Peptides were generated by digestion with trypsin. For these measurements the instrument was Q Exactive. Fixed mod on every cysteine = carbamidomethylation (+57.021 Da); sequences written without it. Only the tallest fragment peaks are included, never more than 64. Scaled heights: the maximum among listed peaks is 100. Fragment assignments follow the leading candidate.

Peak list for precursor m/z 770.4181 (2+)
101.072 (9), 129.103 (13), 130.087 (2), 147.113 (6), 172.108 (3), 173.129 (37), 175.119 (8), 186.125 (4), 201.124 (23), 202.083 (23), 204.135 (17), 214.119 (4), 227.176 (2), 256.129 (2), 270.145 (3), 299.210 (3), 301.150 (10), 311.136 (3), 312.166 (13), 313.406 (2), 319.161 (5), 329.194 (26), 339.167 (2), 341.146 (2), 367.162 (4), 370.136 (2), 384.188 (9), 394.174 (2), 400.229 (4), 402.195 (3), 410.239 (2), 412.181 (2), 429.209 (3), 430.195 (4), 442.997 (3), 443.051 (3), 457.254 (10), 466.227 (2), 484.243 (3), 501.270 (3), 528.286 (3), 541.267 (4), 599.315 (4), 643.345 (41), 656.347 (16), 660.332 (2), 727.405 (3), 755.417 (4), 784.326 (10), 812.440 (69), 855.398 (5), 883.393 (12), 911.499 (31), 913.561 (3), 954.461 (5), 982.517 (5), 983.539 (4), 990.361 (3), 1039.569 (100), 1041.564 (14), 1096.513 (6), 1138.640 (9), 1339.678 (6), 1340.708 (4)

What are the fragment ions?
Imm-Q (101.072); a2 (173.129); y1 (175.119); internal-NV-CO (186.125); b2 (201.124); internal-SN (202.083); internal-NV (214.119); b3-H2O (270.145); internal-VSN (301.150); y3-NH3 (312.166); y3 (329.194); b4-H2O (384.188); y4 (400.229); b4 (402.195); y5 (457.254); b5-NH3 (484.243); b5 (501.270); y6 (528.286); b6-NH3 (541.267); y7 (656.347); y8 (755.417); y9 (812.440); y10 (911.499); y12 (1039.569); y13 (1138.640)

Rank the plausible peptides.
TVSNVGAVGVQAGAPGR
Assignment confidence: 99%

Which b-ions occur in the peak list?
b2, b4 and b5.

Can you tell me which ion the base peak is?
m/z 1039.569 = y12; the last 12 residues (GAVGVQAGAPGR), charge 1+.

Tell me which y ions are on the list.
y1, y3, y4, y5, y6, y7, y8, y9, y10, y12 and y13.

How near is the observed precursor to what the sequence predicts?
Calculation gives m/z 770.4155, hence an error of +3.3 ppm.